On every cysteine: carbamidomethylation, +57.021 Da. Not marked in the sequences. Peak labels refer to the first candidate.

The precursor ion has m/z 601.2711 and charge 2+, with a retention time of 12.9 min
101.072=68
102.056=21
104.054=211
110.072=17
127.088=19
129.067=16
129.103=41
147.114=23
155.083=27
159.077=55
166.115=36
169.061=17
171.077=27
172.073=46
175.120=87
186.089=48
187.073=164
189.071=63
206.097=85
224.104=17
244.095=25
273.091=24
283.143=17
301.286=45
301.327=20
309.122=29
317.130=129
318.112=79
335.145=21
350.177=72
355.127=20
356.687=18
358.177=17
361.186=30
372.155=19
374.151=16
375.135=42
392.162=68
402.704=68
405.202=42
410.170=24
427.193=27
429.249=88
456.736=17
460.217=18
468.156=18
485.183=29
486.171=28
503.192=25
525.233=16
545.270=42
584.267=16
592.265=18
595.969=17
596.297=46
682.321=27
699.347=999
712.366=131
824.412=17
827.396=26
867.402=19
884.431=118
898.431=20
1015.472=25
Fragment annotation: 101.07 [Imm-Q]; 102.06 [Imm-E]; 104.05 [Imm-M]; 127.09 [internal PG-CO]; 155.08 [internal PG]; 159.08 [a2]; 169.06 [b2-H2O]; 175.12 [y1]; 186.09 [internal GQ]; 187.07 [b2]; 189.07 [internal MG]; 283.14 [internal GQP]; 317.13 [internal MGQ]; 318.11 [b3]; 350.18 [y7 2+]; 361.19 [y3]; 375.14 [b4]; 405.20 [y8-H2O 2+]; 485.18 [b5-H2O]; 486.17 [b5-NH3]; 503.19 [b5]; 525.23 [internal PGPSGE]; 545.27 [y5]; 592.27 [precursor-H2O 2+]; 682.32 [y7-NH3]; 699.35 [y7]; 827.40 [y8]; 867.40 [y9-NH3]; 884.43 [y9]; 1015.47 [y10]
Peptide matches: {"GEMGQPGPSGER": "almost certain, 99%"}
Mass error: +6.9 ppm | Explained intensity: 69% | Protein match: Collagen alpha-1(VII) chain (COL7A1, Q02388) | Protein positions: 2413-2424 | Residues whose order the peaks leave open: G1-E2, P6-G7, P8-S9, G10-E11

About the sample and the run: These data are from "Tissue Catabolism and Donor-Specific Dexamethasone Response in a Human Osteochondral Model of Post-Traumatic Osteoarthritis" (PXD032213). This sample is of Homo sapiens origin. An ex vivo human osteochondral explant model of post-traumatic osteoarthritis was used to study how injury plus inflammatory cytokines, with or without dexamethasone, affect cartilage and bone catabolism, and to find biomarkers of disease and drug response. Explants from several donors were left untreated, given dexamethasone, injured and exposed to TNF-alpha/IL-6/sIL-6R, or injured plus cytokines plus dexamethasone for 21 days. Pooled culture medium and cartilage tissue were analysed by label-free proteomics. Recorded for this sample: material: explant culture medium; clinical group: normal (Collins grade 0-1); treatment: mechanical injury + TNF-alpha/IL-6/sIL-6R; dose: 60% strain impact; 25 ng/mL TNF-alpha + 50 ng/mL IL-6 + 250 ng/mL sIL-6R; time: pooled medium days 3-21; medium: low-glucose phenol red-free DMEM. Digestion of the proteins employed trypsin. Tandem mass spectra were obtained on Q Exactive HF-X by means of HCD fragmentation.